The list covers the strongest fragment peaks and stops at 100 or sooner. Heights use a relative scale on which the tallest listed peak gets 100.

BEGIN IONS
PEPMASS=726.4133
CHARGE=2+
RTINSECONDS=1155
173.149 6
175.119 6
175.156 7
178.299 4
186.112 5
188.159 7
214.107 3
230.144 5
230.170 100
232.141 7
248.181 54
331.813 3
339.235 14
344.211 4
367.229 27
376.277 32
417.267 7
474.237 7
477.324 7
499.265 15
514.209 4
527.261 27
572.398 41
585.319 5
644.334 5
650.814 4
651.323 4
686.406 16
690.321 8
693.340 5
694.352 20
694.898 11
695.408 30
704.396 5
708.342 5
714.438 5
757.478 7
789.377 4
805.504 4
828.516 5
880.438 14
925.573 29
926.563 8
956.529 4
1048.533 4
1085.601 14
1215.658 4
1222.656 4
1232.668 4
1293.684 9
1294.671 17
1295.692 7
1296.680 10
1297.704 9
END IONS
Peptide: (+229.16)-HC(+57.02)PAGQPVK(+229.16)
Confidence: 99%
Modified residues: a TMT 6/10/11-plex tag on the N-terminus, carbamidomethylation on C2 and a TMT 6/10/11-plex tag on K9
Theoretical neutral mass: 1450.8120 Da
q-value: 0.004
Measured neutral mass: 1450.812 Da
Stretches of unproven order: G5-Q6, P7-V8
Fragment annotation: whole tag at 230.170, a1 at 339.235, b1 at 367.229, y1 at 376.277, a2 at 499.265, b2 at 527.261, y3 at 572.398, y5 at 757.478, y6 at 828.516, b6 at 880.438, y7 at 925.573, y8 at 1085.601

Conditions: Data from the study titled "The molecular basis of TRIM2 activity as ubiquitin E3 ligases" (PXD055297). Organisms in this study: Homo sapiens and Mus musculus. Experimental condition: method: TMT isobaric labelling, high pH reversed-phase fractionation, nanoLC-MS/MS DDA; fraction: fraction 11. Protease for the digest: trypsin. Fragmentation = HCD.